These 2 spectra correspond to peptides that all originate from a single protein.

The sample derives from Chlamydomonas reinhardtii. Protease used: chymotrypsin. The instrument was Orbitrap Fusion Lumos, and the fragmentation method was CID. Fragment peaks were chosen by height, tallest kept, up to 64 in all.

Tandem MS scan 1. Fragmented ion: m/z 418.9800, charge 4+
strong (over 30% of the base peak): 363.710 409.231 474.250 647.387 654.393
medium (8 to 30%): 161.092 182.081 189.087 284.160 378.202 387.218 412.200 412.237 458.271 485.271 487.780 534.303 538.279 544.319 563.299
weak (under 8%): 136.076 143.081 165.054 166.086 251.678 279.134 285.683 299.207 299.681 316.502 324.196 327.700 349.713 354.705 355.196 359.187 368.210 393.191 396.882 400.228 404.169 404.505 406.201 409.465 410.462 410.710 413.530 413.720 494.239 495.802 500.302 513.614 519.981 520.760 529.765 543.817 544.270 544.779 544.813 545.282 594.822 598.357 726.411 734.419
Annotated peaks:
- 166.09: y1
- 299.21: b3
- 299.68: b6++
- 316.50: y8+++
- 354.71: b7-H2O++
- 355.20: b7-NH3++
- 359.19: y9+++
- 363.71: b7++
- 368.21: y6++
- 396.88: y10+++
- 412.24: b8++
- 474.25: y8++
- 485.27: b5
- 529.77: y9-NH3++
- 538.28: y9++
- 594.82: y10++
- 598.36: b6
- 726.41: b7
Candidate sequences:
  KAVGELQPN[Deamidated]GKREVF, 0.95

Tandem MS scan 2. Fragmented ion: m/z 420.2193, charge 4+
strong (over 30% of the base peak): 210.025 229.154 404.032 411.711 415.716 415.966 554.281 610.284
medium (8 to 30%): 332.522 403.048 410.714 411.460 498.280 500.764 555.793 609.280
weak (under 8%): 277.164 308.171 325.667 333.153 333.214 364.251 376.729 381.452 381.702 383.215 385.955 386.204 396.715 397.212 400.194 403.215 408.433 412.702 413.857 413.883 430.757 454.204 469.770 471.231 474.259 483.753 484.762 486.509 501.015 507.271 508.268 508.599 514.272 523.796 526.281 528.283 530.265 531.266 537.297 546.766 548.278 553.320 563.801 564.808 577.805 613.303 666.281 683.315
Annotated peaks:
- 277.16: y5++
- 332.52: y9+++
- 333.15: b6-H2O++
- 376.73: y7++
- 383.22: y3
- 403.22: y11+++
- 415.72: p-H2O++++
- 415.97: p-NH3++++
- 454.20: b4-NH3
- 469.77: y8++
- 471.23: b4
- 498.28: y9++
- 508.27: b14+++
- 553.32: y5
- 555.79: y10++
- 666.28: b6-NH3
- 683.32: b6
Candidate sequences:
  QREGPDGWAKAVRAH, 0.99

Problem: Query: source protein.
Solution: Uncharacterized protein (CHLRE_06g258700v5, A0A2K3DMK8).

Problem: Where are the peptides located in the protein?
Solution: QREGPDGWAKAVRAH (278-292), KAVGELQPNGKREVF (794-808).

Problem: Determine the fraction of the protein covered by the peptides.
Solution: 30 of 946 residues covered (3%).